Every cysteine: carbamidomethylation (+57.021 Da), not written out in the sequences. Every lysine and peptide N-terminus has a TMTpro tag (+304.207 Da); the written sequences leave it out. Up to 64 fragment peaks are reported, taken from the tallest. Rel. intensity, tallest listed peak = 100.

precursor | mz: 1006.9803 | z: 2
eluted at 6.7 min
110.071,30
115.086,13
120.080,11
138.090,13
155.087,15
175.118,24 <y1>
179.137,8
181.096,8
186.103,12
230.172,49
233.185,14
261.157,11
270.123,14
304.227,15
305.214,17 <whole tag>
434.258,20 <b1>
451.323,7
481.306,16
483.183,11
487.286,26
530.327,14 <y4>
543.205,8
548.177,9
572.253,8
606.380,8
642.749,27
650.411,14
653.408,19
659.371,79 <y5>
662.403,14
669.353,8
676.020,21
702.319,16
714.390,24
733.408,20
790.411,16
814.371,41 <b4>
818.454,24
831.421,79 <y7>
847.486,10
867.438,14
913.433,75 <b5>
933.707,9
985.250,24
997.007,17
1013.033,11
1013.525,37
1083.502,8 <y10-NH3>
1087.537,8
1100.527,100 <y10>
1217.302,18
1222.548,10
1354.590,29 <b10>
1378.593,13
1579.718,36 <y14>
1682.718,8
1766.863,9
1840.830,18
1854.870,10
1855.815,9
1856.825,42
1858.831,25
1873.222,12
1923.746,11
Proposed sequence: EYCGVPGDGDEELLR
Certainty: 99%
Mods: only the fixed ones | Theoretical neutral mass: 2011.9482 Da | Backbone bonds with an ion: 7 of 14 | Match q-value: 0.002 | Protein: Protein AMBP (AMBP, P02760) | Protein's organism: Homo sapiens | Precursor neutral mass: 2011.946 Da

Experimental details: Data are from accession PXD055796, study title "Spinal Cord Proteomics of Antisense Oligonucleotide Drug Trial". This one is from Homo sapiens. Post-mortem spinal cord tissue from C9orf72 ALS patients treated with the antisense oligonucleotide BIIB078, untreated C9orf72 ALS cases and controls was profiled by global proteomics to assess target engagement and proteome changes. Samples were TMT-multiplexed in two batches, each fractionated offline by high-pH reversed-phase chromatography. The proteins were cleaved with trypsin. Note that the data were acquired on Orbitrap Astral with HCD fragmentation.